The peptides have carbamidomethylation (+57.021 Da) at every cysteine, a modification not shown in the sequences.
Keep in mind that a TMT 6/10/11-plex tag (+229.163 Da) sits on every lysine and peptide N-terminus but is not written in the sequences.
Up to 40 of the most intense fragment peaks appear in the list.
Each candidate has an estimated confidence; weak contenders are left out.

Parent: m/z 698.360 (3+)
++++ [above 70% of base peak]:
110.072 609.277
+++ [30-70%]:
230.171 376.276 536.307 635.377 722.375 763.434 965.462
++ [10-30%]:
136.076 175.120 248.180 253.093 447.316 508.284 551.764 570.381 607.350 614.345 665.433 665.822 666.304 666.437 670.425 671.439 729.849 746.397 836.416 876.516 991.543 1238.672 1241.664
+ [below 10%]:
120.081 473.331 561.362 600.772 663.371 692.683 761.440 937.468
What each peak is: 110.072: imm H | 120.081: imm F | 230.171: whole tag | 253.093: int. HD | 376.276: y1+ | 508.284: b2+ | 536.307: y2+ | 551.764: b7++ | 607.350: b3+ | 609.277: b8++ | 635.377: y3+ | 665.822: b9++ | 692.683: precursor-NH3+++ | 722.375: b4+ | 729.849: b10++ | 763.434: y4+ | 836.416: b5+ | 876.516: y5+ | 937.468: a6+ | 965.462: b6+ | 991.543: y6+
Peptide candidates: {"MFVN[+0.9840]NEHDLQVCK": "95%"}
Elemental formula: C85[13C]8H147N21[15N]2O27S2
Calculated monoisotopic mass: 2092.0487 Da
Intensity explained: 75%
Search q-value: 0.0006
From protein: AP2-associated protein kinase 1 (Aak1, P0C1X8)
Protein's organism: Rattus norvegicus
Neutral mass: 2092.058 Da

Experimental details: The sample was obtained from Rattus norvegicus. Recorded for this sample: material: adenohypophysis; multiplexed conditions: negative control and GnRH (gonadorelin) treated. Digestion enzyme: trypsin. The spectra come from Q Exactive HF, and fragmentation was by HCD.